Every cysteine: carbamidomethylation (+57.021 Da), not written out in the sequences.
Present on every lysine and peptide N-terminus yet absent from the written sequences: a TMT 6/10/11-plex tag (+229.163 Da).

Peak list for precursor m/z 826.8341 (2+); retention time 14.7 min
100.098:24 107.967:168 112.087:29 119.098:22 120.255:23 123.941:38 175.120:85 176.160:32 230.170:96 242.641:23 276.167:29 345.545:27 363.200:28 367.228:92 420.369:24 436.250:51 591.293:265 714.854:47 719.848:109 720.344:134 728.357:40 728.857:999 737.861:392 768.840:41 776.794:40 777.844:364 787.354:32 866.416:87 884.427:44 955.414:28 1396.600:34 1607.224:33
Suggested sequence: HS(+79.97)HSHS(+79.97)PMSTR
Confidence: 60%
Not ruled out: HS(+79.97)HS(+79.97)HSPMSTR - 20%; HSHS(+79.97)HS(+79.97)PMSTR - 15%
The site of the modification is ambiguous.
Protein: Transformer-2 protein homolog beta (Tra2b, P62996) | Neutral mass: 1651.654 Da
Matched peaks (top candidate): [(112.087, "R-NH3 immonium"), (175.120, "y(1)+"), (230.170, "whole tag"), (276.167, "y(2)+"), (363.200, "y(3)+"), (367.228, "b(1)+"), (436.250, "b(2)-H3PO4+"), (591.293, "y(5)+"), (777.844, "parent-H3PO4++")]

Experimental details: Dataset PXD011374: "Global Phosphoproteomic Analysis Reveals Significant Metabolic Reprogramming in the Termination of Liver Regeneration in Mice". Source species: Mus musculus. Experimental condition: material: liver; extract: phosphopeptides (IMAC enrichment). Enzymatic digestion was performed using trypsin. The instrument in this experiment was Q Exactive Plus; ions were fragmented by HCD.